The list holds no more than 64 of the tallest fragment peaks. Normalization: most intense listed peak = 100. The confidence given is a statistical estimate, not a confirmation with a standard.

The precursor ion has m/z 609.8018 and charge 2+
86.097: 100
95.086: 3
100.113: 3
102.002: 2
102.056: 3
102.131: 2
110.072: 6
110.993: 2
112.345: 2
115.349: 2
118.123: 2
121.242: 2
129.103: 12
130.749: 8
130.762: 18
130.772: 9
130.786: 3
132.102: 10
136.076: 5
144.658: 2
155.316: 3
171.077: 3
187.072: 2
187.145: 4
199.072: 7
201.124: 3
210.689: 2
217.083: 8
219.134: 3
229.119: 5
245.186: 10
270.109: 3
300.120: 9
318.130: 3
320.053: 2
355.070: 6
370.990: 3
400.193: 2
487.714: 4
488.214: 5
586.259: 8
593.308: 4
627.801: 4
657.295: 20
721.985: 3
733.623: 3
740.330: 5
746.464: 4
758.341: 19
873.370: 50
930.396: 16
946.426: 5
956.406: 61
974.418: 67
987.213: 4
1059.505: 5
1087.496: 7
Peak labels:
86.10 imm(L/I)
102.06 imm(E)
132.10 y1
187.07 int GE
199.07 int TD-H2O
217.08 int TD
245.19 y2
300.12 int TDT-H2O
318.13 int TDT
400.19 b3
487.71 b9++
586.26 b5
657.30 b6
740.33 b7-H2O
758.34 b7
873.37 b8
946.43 a9
956.41 b9-H2O
974.42 b9
1059.51 a10
1087.50 b10
Suggested sequence: RENGEATDTIL (almost certain)
Modified residues: none | Chemical formula: C49H83N15O21 | Calculated mass: 1217.5888 Da | Precursor mass error: +0.2 ppm | Cleavages seen: 7 of 10 | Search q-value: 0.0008 | Protein: Kelch-like protein 24 (KLHL24, Q6TFL4) | Location: 553-563 | Neutral mass: 1217.589 Da | Order taken from the database: R1-N3, G4-E5

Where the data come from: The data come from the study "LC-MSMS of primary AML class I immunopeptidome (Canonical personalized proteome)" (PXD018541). The origin of the sample is Homo sapiens. Sample details: material: leukemic blasts; clinical group: acute myeloid leukemia; extract: MHC class I peptides. The workflow contained no protease digestion step. Source instrument: Q Exactive HF.